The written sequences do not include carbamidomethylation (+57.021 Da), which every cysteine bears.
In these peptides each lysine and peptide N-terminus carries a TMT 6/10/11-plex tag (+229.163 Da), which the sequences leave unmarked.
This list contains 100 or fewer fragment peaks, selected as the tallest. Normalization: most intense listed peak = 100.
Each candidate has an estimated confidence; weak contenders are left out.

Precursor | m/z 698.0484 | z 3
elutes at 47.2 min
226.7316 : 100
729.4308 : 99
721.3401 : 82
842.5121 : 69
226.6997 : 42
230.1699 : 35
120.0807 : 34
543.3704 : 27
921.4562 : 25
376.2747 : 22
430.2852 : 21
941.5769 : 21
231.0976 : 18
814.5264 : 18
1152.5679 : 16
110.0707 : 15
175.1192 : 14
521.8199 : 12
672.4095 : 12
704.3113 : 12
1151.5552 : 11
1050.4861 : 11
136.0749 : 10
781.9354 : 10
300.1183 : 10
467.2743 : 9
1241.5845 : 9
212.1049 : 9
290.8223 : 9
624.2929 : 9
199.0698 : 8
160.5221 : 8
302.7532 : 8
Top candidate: TVIEGLVTESLPNGMFR (very strong)
Elemental formula: C90[13C]4H155N22[15N]O28S | Theoretical neutral mass: 2091.1237 Da | Matched intensity: 64% | Bonds covered: 11 of 16 | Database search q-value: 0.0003 | Observed mass: 2091.123 Da | Stretches of unproven order: T1-V2, S10-L11, N13-F16
Peak assignments:
ion	m/z
y1	175.1192
y5	624.2929
y6	721.3401
y8	921.4562
y9	1050.4861
y10	1151.5552
b2	430.2852
b3	543.3704
b4	672.4095
b5	729.4308
b6	842.5121
b7	941.5769
y6-NH3	704.3113
a6	814.5264
int. PN	212.1049
int. TE	231.0976
Imm-F	120.0807
intact tag	230.1699

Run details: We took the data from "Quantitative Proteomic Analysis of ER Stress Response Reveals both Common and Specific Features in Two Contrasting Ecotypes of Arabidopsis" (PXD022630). Sample from Arabidopsis thaliana. Conditions of this sample: material: whole seedlings. Proteins were digested with trypsin. MS instrument: Q Exactive | fragmentation: HCD.